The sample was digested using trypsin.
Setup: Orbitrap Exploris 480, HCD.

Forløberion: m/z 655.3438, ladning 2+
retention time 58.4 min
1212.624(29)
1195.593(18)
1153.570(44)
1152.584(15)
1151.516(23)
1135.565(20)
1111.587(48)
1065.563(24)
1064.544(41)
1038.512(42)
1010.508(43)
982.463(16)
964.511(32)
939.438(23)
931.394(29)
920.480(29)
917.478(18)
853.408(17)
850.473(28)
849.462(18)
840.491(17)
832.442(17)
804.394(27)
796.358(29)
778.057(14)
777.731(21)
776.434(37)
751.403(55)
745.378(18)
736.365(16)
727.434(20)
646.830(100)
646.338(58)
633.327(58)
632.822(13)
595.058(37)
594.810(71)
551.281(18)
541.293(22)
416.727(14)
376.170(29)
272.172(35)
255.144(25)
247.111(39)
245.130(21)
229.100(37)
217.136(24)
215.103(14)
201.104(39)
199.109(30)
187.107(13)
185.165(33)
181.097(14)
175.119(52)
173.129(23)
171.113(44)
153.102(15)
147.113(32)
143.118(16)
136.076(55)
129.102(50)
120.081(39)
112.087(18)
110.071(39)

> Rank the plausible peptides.
PTFNVTVTMTAK
Est. probability: 99%
Alternatives: none

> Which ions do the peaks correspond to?
147.113,y1+
551.281,y5+
751.403,y7+
850.473,y8+
964.511,y9+
1111.587,y10+
1212.624,y11+
199.109,b2+
129.102,y1-H2O+
633.327,y6-NH3+
416.727,y8-H2O++
1195.593,y11-NH3+
181.097,b2-H2O+
171.113,a2+
646.338,parent-H2O++
646.830,parent-NH3++
120.081,Imm-F

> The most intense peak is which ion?
The ion observed at m/z 646.830 is parent-NH3++. It represents the whole peptide after loss of ammonia.

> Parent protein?
Profilin-1 (Pfn1, P62962), residues 97 to 108.

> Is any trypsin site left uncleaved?
No, none.